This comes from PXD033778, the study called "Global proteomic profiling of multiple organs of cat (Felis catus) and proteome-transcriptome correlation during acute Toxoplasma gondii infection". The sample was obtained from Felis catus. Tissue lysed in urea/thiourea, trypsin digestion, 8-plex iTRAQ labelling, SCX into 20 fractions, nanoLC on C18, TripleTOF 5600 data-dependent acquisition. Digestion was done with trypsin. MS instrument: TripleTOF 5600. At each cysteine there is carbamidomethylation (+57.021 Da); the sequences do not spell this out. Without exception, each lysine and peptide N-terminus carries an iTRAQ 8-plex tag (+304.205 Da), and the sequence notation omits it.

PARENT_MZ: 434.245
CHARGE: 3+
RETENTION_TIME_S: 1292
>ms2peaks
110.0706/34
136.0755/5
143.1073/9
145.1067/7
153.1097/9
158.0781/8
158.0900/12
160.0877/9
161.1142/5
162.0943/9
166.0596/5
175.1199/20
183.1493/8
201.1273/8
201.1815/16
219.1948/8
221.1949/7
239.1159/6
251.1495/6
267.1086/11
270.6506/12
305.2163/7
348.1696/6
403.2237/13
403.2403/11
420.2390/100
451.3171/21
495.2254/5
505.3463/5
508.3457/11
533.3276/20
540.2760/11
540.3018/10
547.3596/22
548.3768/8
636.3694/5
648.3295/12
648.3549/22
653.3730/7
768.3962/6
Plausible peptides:
- DIDIHEVR: secure, 99%
Modifications: only the fixed ones | Calculated monoisotopic mass: 1299.7090 Da | Explained intensity: 54% | Backbone bonds with an ion: 6 of 7 | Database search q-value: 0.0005 | Source protein: Uncharacterized protein (HNRNPU, A0ABI7WM29) | Protein positions: 353-360 | Species: Felis catus | Observed mass: 1299.713 Da | Residues whose order the peaks leave open: E6-V7
Fragment ions: 110.0706 imm H, 158.0900 y1-NH3, 175.1199 y1, 239.1159 HE-CO internal, 251.1495 IH internal, 267.1086 HE internal, 270.6506 y4(2+), 305.2163 whole tag, 403.2237 y3, 420.2390 b1, 533.3276 b2, 648.3549 b3, 653.3730 y5, 768.3962 y6